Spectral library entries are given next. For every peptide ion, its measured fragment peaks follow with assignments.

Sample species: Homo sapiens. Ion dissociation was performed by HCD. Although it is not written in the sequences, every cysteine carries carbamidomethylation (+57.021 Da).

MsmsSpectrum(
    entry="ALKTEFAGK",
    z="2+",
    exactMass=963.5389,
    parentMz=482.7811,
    mz=np.array([120.082, 129.104, 130.088, 147.114, 157.135, 175.121, 185.130, 186.125, 204.136, 231.100, 242.189, 275.174, 345.229, 378.170, 381.712, 382.207, 390.720, 390.784, 414.277, 422.244, 426.778, 438.257, 447.262, 449.209, 460.255, 465.265, 471.737, 473.778, 533.277, 551.290, 573.343, 577.304, 616.317, 628.294, 634.327, 652.336, 690.388, 744.302, 762.420, 780.432]),
    intensity=np.array([14, 84, 9, 10, 53, 5, 10, 7, 27, 9, 8, 16, 4, 11, 2, 24, 48, 4, 4, 23, 42, 7, 13, 7, 9, 2, 10, 9, 2, 18, 5, 10, 2, 6, 14, 100, 4, 4, 9, 67]),
    ann=["imm(F)", "y1-H2O", "y1-NH3", "y1", "a2", "", "b2", "y2-H2O", "y2", "internal-TE", "internal-LK", "y3", "", "internal-TEF", "y7-H2O^2+", "y7-NH3^2+", "y7^2+", "", "b4", "y4", "", "y8-H2O^2+", "y8^2+", "internal-TEFA", "", "", "", "parent-H2O^2+", "y5-H2O", "y5", "", "", "", "", "y6-H2O", "y6", "b6", "", "y7-H2O", "y7"]
)
Confidence: 0.99

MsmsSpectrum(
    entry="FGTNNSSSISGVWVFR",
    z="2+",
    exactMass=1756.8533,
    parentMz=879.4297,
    mz=np.array([129.102, 136.076, 147.113, 157.133, 159.091, 169.133, 171.076, 175.119, 183.148, 201.123, 205.096, 210.025, 226.117, 228.133, 229.093, 247.109, 283.141, 288.132, 322.186, 421.253, 532.238, 607.335, 763.434, 850.456, 856.392, 861.422, 870.917, 952.466, 963.540, 1044.509, 1050.575, 1072.642, 1114.551, 1115.592, 1116.579, 1137.603, 1224.640, 1321.649, 1338.674, 1452.696]),
    intensity=np.array([59, 76, 20, 12, 20, 12, 12, 35, 12, 19, 17, 28, 11, 14, 12, 12, 14, 12, 21, 13, 13, 54, 35, 100, 13, 15, 12, 66, 37, 14, 61, 22, 25, 25, 14, 91, 67, 13, 35, 14]),
    ann=["", "", "", "", "imm(W)", "", "", "y1", "", "internal-SI", "b2", "", "", "", "internal-NN", "", "", "b3-H2O", "y2", "y3", "", "y4", "y6", "y7", "", "", "parent-NH3^2+", "", "y8", "", "y9", "", "", "", "", "y10", "y11", "y12-NH3", "y12", "y13"]
)
Confidence: 0.99